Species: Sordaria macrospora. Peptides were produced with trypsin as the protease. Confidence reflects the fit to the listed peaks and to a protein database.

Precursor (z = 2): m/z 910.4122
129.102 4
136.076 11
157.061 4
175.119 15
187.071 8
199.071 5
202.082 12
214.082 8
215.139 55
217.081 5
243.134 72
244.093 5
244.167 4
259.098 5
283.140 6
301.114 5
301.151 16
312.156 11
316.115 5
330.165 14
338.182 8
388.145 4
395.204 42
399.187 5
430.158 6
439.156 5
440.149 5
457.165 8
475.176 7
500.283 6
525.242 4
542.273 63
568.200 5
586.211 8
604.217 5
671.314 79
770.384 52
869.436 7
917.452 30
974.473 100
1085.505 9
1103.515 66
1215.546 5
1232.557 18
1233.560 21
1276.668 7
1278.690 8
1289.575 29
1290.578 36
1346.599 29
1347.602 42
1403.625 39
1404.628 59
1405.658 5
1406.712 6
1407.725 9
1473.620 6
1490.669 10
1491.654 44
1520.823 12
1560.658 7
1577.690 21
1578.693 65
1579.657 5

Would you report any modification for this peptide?
No reportable modification.

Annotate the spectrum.
y1 +R (175.119) | y2 +Y (338.182) | y3 +G (395.204) | y4 +F (542.273) | y5 +E (671.314) | y6 +V (770.384) | y7 +F (917.452) | y8 +G (974.473) | y9 +E (1103.515) | y10 +E (1232.557) | y11 +G (1289.575) | y12 +G (1346.599) | y13 +G (1403.625) | y15 +SS (1577.690) | b2 +LE (243.134) | b3 +S (330.165) | y4-17 (525.242) | y9-18 (1085.505) | y14-17 (1473.620) | y15-17 (1560.658) | b3-18 (312.156) | b4-18 (399.187) | a2 (215.139) | int(GE) (187.071) | int(ES-18) (199.071) | int(SGG) (202.082) | int(ES) (217.081) | int(GGE) (244.093) | int(GGGE) (301.114) | int(GEE) (316.115) | imm. Y (136.076) | y10 isotope (1233.560) | y11 isotope (1290.578) | y12 isotope (1347.602) | y13 isotope (1404.628)

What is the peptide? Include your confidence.
LESSGGGEEGFVEFGYR
Conf.: 0.99

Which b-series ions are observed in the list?
b2 and b3.

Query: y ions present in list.
y1, y2, y3, y4, y5, y6, y7, y8, y9, y10, y11, y12, y13 and y15.